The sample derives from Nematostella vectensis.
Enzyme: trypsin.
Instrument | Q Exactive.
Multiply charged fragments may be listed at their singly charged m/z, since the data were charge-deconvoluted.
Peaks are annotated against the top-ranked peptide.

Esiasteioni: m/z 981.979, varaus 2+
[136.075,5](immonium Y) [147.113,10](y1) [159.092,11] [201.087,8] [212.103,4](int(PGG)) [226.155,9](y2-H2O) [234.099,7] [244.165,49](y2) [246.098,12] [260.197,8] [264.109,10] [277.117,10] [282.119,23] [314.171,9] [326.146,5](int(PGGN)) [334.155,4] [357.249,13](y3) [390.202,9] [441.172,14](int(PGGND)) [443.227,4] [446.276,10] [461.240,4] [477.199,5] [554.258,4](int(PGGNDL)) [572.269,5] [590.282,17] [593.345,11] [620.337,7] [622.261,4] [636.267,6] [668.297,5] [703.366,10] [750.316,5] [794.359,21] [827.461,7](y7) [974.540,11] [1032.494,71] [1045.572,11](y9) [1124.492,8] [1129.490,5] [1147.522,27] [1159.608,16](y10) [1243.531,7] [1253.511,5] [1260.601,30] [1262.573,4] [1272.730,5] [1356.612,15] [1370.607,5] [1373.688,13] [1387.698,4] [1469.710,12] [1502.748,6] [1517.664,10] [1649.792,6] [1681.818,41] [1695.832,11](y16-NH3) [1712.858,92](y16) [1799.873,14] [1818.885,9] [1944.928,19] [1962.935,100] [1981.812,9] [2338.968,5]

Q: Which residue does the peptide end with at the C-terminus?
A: Lysine, i.e. K.

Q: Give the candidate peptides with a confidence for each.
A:
1) YSPGGNDLNAFNENILPK [near certain, 99%]
Another precursor seems to contribute: EAIFEIIDPEADTSKER (2+, m/z 981.99): 201.087 = b2, 314.171 = b3, 461.240 = b4, 590.282 = b5, 620.337 = y5, 703.366 = b6, 1032.494 = y9, 1147.522 = y10, 1260.601 = y11, 1373.688 = y12, 1649.792 = y14